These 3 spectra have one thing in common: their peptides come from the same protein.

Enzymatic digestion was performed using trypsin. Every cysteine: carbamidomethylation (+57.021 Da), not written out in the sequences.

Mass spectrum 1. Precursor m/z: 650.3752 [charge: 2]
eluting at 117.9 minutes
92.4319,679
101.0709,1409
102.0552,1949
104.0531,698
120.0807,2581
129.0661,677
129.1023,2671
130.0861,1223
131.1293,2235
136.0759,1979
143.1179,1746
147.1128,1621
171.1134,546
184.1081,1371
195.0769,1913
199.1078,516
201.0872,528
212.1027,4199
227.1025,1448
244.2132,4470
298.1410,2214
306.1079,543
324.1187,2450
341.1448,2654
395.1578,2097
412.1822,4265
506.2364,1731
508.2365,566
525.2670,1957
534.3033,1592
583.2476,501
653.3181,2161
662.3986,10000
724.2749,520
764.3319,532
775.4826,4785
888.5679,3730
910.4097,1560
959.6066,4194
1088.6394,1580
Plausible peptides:
1) NPEAILPVYRK - firm
Identified fragments: immonium E at 102.0552; y1-H2O at 129.1023; y1-NH3 at 130.0861; immonium Y at 136.0759; y1 at 147.1128; a2 at 184.1081; b2-NH3 at 195.0769; int PE-CO at 199.1078; int EA at 201.0872; b2 at 212.1027; int PE at 227.1025; int PEA at 298.1410; b3-NH3 at 324.1187; b3 at 341.1448; b4-NH3 at 395.1578; b4 at 412.1822; b5-NH3 at 508.2365; b5 at 525.2670; y5 at 662.3986; y6 at 775.4826; y7 at 888.5679; y8 at 959.6066; y9 at 1088.6394

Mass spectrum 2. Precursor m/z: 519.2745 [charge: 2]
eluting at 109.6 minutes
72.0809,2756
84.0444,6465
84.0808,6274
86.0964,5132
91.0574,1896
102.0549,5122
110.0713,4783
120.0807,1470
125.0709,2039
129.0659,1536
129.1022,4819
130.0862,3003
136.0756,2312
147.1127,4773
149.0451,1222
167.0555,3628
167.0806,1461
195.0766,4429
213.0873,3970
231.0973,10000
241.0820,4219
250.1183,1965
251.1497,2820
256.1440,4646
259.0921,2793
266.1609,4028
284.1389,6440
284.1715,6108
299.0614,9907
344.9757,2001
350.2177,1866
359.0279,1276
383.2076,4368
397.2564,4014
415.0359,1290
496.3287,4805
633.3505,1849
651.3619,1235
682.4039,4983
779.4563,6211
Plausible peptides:
1) EEPWVLHK - firm
Identified fragments: immonium V at 72.0809; immonium E-H2O at 84.0444; immonium K-NH3 at 84.0808; immonium L/I at 86.0964; a1 at 102.0549; immonium H at 110.0713; y1-H2O at 129.1022; y1-NH3 at 130.0862; y1 at 147.1127; a2 at 231.0973; b2-H2O at 241.0820; int LH at 251.1497; int PW-CO at 256.1440; b2 at 259.0921; y2-H2O at 266.1609; int PW at 284.1389; y2 at 284.1715; int VLH at 350.2177; int PWV at 383.2076; y3 at 397.2564; y4 at 496.3287; int PWVLH at 633.3505; y5 at 682.4039; y6 at 779.4563

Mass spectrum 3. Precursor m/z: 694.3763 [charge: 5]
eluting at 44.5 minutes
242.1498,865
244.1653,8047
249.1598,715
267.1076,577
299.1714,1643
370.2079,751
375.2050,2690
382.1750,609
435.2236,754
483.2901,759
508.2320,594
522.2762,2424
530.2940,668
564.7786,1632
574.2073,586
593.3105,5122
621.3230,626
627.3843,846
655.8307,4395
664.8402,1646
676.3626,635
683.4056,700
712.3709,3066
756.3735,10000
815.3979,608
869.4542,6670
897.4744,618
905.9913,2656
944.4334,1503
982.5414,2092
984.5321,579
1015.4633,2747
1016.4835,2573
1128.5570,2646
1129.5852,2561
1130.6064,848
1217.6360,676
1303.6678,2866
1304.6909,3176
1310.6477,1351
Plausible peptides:
1) NNESEKLEALLSLIANALLQSSFLLYAFMPK - firm
Identified fragments: int LQ at 242.1498; y2 at 244.1653; int IAN at 299.1714; int IANA at 370.2079; y3 at 375.2050; int YAF at 382.1750; int SSFL at 435.2236; b9(2+) at 508.2320; y4 at 522.2762; b10(2+) at 564.7786; b5 at 574.2073; y5 at 593.3105; b11(2+) at 621.3230; b12-H2O(2+) at 655.8307; b12(2+) at 664.8402; b13-H2O(2+) at 712.3709; y6 at 756.3735; b7 at 815.3979; y7 at 869.4542; b17-NH3(2+) at 897.4744; b17(2+) at 905.9913; b8 at 944.4334; y8 at 982.5414; b9 at 1015.4633; b10 at 1128.5570; y11 at 1303.6678; b12-H2O at 1310.6477

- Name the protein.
  Methionine--tRNA ligase (metG, P56127, Helicobacter pylori).

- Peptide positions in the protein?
  NPEAILPVYRK (180-190), EEPWVLHK (429-436), NNESEKLEALLSLIANALLQSSFLLYAFMPK (437-467).

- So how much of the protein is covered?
  The covered part amounts to 50 of 650 residues (8%).